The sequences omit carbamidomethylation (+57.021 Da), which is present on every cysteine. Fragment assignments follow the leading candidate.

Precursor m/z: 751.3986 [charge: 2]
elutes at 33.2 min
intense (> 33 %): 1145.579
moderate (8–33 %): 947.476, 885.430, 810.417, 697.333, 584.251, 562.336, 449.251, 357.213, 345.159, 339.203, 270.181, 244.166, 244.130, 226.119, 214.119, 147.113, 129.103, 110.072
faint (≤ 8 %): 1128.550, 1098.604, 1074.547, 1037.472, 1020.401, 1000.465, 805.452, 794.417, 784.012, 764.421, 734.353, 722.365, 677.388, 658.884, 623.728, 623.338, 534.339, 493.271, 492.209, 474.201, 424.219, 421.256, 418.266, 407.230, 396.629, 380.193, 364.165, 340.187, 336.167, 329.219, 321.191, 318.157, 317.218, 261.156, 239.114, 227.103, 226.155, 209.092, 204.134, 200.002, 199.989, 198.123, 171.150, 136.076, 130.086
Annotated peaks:
y(1) +K 147.113
y(2) +N 261.156
y(3) +Y 424.219
y(4) +C 584.251
y(5) +I 697.333
y(6) +I 810.417
y(7) +H 947.476
y(9) +PT 1145.579
b(2) +DK 244.130
b(3) +I 357.213
b(7) 805.452
y(1)-18 129.103
y(1)-17 130.086
y(9)-17 1128.550
b(2)-18 226.119
b(2)-17 227.103
b(3)-18 339.203
b(3)-17 340.187
a(3) 329.219
TH internal 239.114
PTH-18 internal 318.157
PTH internal 336.167
IPTH internal 449.251
PTHII internal 562.336
PTHIIC internal 722.365
Imm-H 110.072
Imm-Y 136.076
Candidates, best first: {"DKIPTHIICYNK": "near certain"}
PTMs: only the fixed ones; Formula: C67H108N18O19S; Monoisotopic mass: 1500.7759 Da; Error: +4.5 ppm; Backbone bonds with an ion: 9 of 11; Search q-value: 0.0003; Neutral mass: 1500.783 Da; Order not fixed by the main ion series: D1-K2, P4-T5

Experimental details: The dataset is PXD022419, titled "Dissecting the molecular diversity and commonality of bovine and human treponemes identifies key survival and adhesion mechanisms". For digestion, trypsin was used. Run on Q Exactive.